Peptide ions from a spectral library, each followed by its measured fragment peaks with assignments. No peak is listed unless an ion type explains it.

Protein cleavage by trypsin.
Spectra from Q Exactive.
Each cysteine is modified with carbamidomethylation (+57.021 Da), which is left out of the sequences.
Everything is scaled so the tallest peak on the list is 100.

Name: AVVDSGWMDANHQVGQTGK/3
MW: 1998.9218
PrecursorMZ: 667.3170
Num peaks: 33
104.0534 3 immonium M
110.0720 11 immonium H
129.1028 19 y1-H2O
130.0866 6 y1-NH3
143.1183 100 a2
147.1133 11 y1
159.0780 3 TG internal
159.0922 53 immonium W
171.1132 46 b2
185.0559 3 DS-H2O internal
187.1073 7 y2-NH3
203.0669 3 DS internal
204.1347 16 y2
216.1150 7 GW-CO internal
244.1094 10 GW internal
252.1083 3 NH internal
266.1254 3 HQ internal
305.1824 19 y3
331.1406 10 SGW internal
415.2317 3 y4-H2O
438.1741 2 DANH internal
446.1685 7 DSGW internal
490.2641 21 y5
577.7799 4 y11 2+
589.3339 14 y6
700.3638 6 y7-NH3
717.3910 6 y7
854.4578 9 y8
968.4922 4 y9
1039.5322 7 y10
1137.5388 5 y11-NH3
1154.5623 7 y11
1285.5991 15 y12
ID confidence: very high, 99%

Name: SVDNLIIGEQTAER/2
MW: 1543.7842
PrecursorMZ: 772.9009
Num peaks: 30
159.1129 21 a2
175.1195 15 y1
187.1084 16 b2
200.1388 2 NL-CO internal
202.0826 3 DN-CO internal
227.1755 7 LI internal
228.1339 8 NL internal
230.0769 18 DN internal
302.1351 5 b3
304.1636 1 y2
329.1440 2 VDN internal
343.1608 11 DNL internal
398.1683 2 b4-H2O
399.1488 2 b4-NH3
416.1774 9 b4
442.2275 2 VDNL internal
456.2429 2 DNLI internal
476.2499 3 y4
501.2653 4 a5
511.2486 4 b5-H2O
512.2352 12 b5-NH3
529.2637 24 b5
587.2793 10 y5-NH3
604.3065 5 y5
642.3438 2 b6
733.3503 3 y6
790.3694 68 y7
903.4536 100 y8
1016.5378 65 y9
1358.6934 5 y12
ID confidence: very high, 99%